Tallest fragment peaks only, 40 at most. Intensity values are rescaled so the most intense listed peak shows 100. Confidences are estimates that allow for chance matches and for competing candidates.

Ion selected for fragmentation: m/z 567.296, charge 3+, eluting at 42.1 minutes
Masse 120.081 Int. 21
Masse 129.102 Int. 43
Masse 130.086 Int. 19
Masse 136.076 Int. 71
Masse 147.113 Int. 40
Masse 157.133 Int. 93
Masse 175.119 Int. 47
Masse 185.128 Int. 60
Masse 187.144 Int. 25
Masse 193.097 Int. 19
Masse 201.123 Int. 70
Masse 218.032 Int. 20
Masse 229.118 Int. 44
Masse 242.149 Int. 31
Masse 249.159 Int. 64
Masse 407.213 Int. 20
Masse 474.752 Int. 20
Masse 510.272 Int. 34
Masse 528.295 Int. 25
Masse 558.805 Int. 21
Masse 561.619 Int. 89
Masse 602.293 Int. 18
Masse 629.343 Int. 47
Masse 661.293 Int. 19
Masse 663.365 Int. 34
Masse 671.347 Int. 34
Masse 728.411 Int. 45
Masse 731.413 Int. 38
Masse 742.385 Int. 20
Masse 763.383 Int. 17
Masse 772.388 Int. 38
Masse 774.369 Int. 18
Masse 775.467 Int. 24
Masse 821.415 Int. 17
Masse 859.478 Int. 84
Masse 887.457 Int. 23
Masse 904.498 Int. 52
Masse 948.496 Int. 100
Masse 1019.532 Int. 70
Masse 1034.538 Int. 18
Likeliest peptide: REELERILEENNR (90%)
Formula: C69H118N24O26 | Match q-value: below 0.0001 | Observed mass: 1698.866 Da | Order taken from the database: E2-R6, E9-N12
Labelled peaks: 175.12 y(1); 407.21 b(6)++; 561.62 parent-NH3+++; 661.29 y(5); 763.38 b(12)++; 772.39 y(12)++; 774.37 y(6); 887.46 y(7)

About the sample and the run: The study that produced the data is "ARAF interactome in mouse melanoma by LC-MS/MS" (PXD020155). The sample comes from Mus musculus. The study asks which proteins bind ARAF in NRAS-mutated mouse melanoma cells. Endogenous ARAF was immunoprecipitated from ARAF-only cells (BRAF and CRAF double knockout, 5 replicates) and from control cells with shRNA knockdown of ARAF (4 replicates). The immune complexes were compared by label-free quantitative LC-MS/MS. Sample conditions: strain: NRAS-mutated mouse melanoma cells; material: cultured melanoma cells; medium: HAM F-12 with 10% fetal bovine serum; extract: anti-ARAF immunoprecipitation, on-bead tryptic digest. The protease used was trypsin. Fragmentation was carried out by HCD, with Q Exactive HF-X as the instrument.